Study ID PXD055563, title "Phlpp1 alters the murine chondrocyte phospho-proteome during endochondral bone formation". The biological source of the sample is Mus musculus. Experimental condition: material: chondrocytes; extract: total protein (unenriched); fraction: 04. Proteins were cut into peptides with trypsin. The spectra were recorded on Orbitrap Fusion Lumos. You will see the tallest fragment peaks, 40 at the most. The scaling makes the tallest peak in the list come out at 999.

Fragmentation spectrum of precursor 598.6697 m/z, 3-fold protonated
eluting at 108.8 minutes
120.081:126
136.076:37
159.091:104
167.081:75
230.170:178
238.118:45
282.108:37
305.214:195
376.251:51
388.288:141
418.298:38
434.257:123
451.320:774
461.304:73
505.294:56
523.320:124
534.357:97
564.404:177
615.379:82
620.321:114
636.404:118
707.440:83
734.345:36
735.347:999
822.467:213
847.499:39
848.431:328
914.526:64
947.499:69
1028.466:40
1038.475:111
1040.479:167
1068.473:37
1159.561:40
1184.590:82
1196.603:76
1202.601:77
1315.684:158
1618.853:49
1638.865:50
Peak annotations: 451.320 = y(1) +K[TMTpro]; 564.404 = y(2) +L; 847.499 = y(4) +N[Ammonia-loss]W; 434.257 = b(1) +[TMTpro]-E; 505.294 = b(2) +A; 620.321 = b(3) +D; 735.347 = b(4) +D; 848.431 = b(5) +I; 947.499 = b(6) +V; 159.091 = immonium W; 305.214 = intact tag
Peptide: [TMTpro]-EADDIVN[Ammonia-loss]WLK[TMTpro] (medium, 75%); something unlisted (very low, 25%)